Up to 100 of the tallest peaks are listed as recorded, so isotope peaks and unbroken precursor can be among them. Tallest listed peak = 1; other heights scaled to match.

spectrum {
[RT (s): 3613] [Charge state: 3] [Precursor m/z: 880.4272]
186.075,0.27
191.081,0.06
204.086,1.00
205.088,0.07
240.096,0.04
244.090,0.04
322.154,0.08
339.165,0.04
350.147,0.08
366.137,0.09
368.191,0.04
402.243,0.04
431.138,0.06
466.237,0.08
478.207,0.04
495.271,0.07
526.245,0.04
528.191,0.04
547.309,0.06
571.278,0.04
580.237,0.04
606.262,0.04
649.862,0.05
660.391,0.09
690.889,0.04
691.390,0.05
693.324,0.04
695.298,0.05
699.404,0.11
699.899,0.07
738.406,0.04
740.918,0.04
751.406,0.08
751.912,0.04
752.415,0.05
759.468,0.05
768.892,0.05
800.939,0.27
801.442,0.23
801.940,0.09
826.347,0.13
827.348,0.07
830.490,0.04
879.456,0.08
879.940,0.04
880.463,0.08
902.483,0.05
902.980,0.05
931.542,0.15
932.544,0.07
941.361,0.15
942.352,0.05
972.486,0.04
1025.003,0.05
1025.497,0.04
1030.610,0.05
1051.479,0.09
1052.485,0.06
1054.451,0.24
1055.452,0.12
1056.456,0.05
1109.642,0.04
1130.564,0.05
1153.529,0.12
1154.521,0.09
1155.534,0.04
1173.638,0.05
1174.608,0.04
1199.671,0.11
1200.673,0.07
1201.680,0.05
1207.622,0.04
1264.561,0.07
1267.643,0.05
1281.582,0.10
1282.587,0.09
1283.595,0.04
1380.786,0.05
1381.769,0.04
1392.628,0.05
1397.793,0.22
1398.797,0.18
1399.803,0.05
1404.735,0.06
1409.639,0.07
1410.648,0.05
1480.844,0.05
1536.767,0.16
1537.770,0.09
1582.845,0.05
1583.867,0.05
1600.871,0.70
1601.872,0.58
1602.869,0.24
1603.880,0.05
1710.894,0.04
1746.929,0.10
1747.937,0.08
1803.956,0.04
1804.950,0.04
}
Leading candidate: VPGN[Glycan:HexNAc3Hex3Fuc1]VTAVLGETLK
Estimated confidence: 0.90
Alternatives: n/a
Elemental formula: C110H187N19O54; Theoretical neutral mass: 2638.2471 Da; Mass error: +4.8 ppm; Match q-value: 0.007; Measured neutral mass: 2638.260 Da; Order not fixed by the main ion series: P2-N4, G10-K14
Fragment assignments: 547.309 [y5+], 660.391 [y6+], 759.468 [y7+], 830.490 [y8+], 931.542 [y9+], 1030.610 [y10+], 649.862 [y13++], 368.191 [b4+], 738.406 [b8+], 186.075 [ox HexNAc-H2O], 204.086 [ox HexNAc], 366.137 [ox HexHexNAc], 528.191 [ox Hex2HexNAc], 699.404 [Y0++], 800.939 [Y1++], 902.483 [Y2++], 1397.793 [Y0+], 1600.871 [Y1+], 1746.929 [Y1+Fuc+], 1803.956 [Y2+], 205.088 [ox HexNAc isotope], 699.899 [Y0++ isotope], 801.442 [Y1++ isotope], 801.940 [Y1++ 2nd isotope], 902.980 [Y2++ isotope], 932.544 [y9+ isotope], 1398.797 [Y0+ isotope], 1399.803 [Y0+ 2nd isotope], 1601.872 [Y1+ isotope], 1602.869 [Y1+ 2nd isotope], 1603.880 [Y1+ 3rd isotope], 1747.937 [Y1+Fuc+ isotope], 1804.950 [Y2+ isotope]

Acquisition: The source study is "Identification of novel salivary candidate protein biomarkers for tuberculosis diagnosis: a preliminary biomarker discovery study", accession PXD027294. The sample material stems from Homo sapiens. The sample: material: saliva. Proteolytic enzyme: trypsin. Setup: Q Exactive, HCD.